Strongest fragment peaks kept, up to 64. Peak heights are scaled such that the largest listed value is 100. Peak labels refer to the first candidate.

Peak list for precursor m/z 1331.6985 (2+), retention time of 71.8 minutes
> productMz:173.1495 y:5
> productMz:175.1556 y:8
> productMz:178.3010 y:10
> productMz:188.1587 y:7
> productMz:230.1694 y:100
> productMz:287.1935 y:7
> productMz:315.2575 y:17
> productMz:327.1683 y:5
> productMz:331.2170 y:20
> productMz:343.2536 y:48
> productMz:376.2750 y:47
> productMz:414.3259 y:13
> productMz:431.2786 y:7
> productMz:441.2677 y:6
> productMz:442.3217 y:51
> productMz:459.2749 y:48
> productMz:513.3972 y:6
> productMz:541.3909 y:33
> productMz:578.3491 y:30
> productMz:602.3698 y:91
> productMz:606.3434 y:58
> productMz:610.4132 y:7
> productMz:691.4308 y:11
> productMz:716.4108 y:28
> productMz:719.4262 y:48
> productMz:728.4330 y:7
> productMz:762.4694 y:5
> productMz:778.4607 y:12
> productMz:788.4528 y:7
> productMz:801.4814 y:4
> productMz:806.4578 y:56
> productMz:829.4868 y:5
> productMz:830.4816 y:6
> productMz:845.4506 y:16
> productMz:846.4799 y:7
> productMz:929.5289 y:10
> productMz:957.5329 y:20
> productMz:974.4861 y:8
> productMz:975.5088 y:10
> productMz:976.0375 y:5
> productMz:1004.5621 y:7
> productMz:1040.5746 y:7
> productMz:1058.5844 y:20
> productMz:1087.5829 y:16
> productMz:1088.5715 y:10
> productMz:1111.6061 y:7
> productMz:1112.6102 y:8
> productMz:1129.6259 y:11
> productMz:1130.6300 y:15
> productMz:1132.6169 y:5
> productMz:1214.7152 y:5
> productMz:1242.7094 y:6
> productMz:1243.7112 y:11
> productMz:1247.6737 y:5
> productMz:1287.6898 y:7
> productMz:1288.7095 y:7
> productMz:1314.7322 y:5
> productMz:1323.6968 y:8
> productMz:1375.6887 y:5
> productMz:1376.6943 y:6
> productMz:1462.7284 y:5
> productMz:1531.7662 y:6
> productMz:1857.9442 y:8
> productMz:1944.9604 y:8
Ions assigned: 230.1694 cleaved tag; 331.2170 b1; 376.2750 y1; 431.2786 a2; 441.2677 b2-H2O; 459.2749 b2; 578.3491 a3; 602.3698 y3; 606.3434 b3; 691.4308 a4; 716.4108 y4; 719.4262 b4; 778.4607 a5; 788.4528 b5-H2O; 806.4578 b5; 845.4506 y5; 974.4861 y6; 1004.5621 b7; 1087.5829 y7; 1132.6169 b8; 1287.6898 y9; 1375.6887 b10; 1376.6943 b10 isotope; 1462.7284 b11
Shortlist:
1. (+229.16)-TQFLSPTQNESLLEENPEK(+229.16)	0.99
Formula: C111[13C]8H190N26[15N]2O40 | Matched intensity: 59% | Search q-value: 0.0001 | From protein: AP-3 complex subunit beta-2 (Ap3b2, Q9JME5) | Taxon: Mus musculus | Measured neutral mass: 2661.382 Da | Residues the ladder does not order: P6-T7, N9-E10, P17-E18

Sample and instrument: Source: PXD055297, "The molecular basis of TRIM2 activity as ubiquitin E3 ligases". The study covers Homo sapiens and Mus musculus. The proteins underwent trypsin digestion. The fragmentation method was HCD.